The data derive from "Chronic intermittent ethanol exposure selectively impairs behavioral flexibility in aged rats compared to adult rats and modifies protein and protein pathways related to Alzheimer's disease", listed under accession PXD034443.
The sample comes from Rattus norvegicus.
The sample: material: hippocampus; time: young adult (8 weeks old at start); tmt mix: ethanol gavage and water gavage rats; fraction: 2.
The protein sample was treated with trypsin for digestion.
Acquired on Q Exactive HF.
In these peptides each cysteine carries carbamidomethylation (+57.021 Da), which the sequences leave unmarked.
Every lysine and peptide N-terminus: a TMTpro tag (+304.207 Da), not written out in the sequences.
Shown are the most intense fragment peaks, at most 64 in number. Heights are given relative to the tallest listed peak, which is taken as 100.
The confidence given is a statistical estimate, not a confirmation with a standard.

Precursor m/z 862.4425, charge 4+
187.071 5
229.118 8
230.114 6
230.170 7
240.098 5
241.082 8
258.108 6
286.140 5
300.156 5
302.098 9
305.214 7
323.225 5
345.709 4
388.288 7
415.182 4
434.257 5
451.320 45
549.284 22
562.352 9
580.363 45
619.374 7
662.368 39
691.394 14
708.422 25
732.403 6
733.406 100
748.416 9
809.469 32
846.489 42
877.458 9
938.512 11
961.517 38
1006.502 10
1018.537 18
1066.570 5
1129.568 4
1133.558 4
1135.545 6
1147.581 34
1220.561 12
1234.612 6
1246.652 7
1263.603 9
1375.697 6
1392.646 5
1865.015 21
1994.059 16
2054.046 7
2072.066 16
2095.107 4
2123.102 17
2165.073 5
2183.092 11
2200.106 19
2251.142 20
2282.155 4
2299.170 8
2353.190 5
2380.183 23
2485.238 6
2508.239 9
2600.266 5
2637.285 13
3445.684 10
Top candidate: EDIAIN[Deamidated]GEVEGKEEEEQETQEK - 0.99
Mods: deamidation on N6
Precursor error: +0.1 ppm
Bonds covered: 19 of 21
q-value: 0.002
Source protein: Neurofilament medium polypeptide (Nefm, P12839)
Protein positions: 728-749
Order not fixed by the main ion series: G11-K12
Assignments: int. GE at 187.07, int. DI at 229.12, int. TQ at 230.11, int. EQ-H2O at 240.10, int. EQ at 258.11, int. IN[Deamidated]G at 286.14, int. DIA at 300.16, int. N[Deamidated]GE at 302.10, cleaved tag at 305.21, y3-H2O++ at 345.71, int. IN[Deamidated]GE at 415.18, b1+ at 434.26, y1+ at 451.32, b2+ at 549.28, y2-H2O+ at 562.35, y2+ at 580.36, int. EGK at 619.37, b3+ at 662.37, y3-NH3+ at 691.39, y3+ at 708.42, b4+ at 733.41, int. EGKE at 748.42, y4+ at 809.47, b5+ at 846.49, y5+ at 938.51, b6+ at 961.52, b7+ at 1018.54, y6+ at 1066.57, b8-H2O+ at 1129.57, b8+ at 1147.58, y16-H2O++ at 1234.61, b9+ at 1246.65, b10+ at 1375.70, b12+ at 1865.02, b13+ at 1994.06, y12-H2O+ at 2054.05, y12+ at 2072.07, a14+ at 2095.11, b14+ at 2123.10, y13-H2O+ at 2183.09, y14-H2O+ at 2282.16